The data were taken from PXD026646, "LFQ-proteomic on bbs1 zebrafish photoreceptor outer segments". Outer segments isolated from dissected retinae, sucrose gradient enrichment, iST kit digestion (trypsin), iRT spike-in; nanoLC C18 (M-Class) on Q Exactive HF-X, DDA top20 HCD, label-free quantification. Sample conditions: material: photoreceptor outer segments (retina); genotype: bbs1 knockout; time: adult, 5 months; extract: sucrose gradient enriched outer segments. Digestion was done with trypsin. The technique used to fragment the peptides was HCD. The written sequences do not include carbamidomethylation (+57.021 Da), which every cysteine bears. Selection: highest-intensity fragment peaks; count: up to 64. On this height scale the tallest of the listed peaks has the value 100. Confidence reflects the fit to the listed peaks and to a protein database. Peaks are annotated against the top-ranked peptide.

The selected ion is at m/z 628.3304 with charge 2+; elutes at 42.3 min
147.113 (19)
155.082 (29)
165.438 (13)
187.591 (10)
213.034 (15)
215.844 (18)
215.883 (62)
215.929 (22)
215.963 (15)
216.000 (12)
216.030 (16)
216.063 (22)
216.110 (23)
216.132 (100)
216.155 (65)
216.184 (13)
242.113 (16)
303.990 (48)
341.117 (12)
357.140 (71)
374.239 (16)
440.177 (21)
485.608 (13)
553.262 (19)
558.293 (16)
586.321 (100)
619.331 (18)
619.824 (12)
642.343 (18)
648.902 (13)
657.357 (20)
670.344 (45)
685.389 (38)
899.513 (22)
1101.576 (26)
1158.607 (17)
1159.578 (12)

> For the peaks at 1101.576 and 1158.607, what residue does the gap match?
The two peaks differ by 57.031; this matches glycine (G), residue mass 57.021.

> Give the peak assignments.
m/z 147.113: y1
m/z 155.082: b2
m/z 242.113: b3
m/z 357.140: b4
m/z 374.239: y3
m/z 440.177: b5-18
m/z 553.262: b6-18
m/z 586.321: y5
m/z 619.331: parent-18^2
m/z 619.824: parent-17^2
m/z 642.343: a7
m/z 670.344: b7
m/z 685.389: y6
m/z 899.513: y8
m/z 1101.576: y10
m/z 1158.607: y11

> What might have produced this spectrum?
PGSDTIVPDVQK - 99%

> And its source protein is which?
Peroxiredoxin-1 (prdx2, Q6DGJ6), residues 178 to 189.